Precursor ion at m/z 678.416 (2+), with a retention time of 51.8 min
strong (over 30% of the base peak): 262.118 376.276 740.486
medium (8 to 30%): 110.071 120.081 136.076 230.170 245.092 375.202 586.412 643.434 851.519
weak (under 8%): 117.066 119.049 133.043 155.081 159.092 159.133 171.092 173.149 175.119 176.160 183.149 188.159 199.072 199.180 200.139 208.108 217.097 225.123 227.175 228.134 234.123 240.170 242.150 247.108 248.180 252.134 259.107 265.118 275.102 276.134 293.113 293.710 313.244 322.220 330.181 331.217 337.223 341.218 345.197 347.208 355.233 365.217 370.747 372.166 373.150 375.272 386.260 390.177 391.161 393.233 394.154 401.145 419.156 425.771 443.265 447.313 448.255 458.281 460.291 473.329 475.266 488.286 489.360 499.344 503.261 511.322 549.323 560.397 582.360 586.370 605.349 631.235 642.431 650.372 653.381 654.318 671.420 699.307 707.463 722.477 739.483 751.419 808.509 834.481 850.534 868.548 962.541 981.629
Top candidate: FNIIQPGPIK[TMT6plex], probability 99%
Modifications: a TMT 6/10/11-plex tag on K10 | Chemical formula: C62[13C]4H107N14[15N]O15 | Intensity explained: 72% | Backbone bonds with an ion: 8 of 9 | Source protein: 2,4-dienoyl-CoA reductase [(3E)-enoyl-CoA-producing], mitochondrial (Decr1, Q9CQ62) | Residues: 235-244 | Organism: Mus musculus | Neutral mass: 1354.817 Da | Order not fixed by the main ion series: F1-N2
Identified fragments:
y1: 376.276
y2: 489.360
y3: 586.412
y4: 643.434
y5: 740.486
y5(2+): 370.747
y6: 868.548
y7: 981.629
b2: 262.118
b3: 375.202
b4: 488.286
y6-17: 851.519
b2-17: 245.092
b9-18: 962.541
a2: 234.123
a3: 347.208
a4: 460.291
internal PG: 155.081
internal II-28: 199.180
internal NI-28: 200.139
internal II: 227.175
internal NI: 228.134
internal IQ: 242.150
internal PGP: 252.134
internal NII: 341.218
internal IIQ: 355.233
internal PGPI: 365.217
F immonium: 120.081
cleaved tag: 230.170

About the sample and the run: Sample organism: Mus musculus. Recorded for this sample: strain: C57BL/6N; sex: male and female mixed in TMT set. Proteins were cut into peptides with trypsin. Spectra were acquired by HCD fragmentation; the instrument was Orbitrap Exploris 240.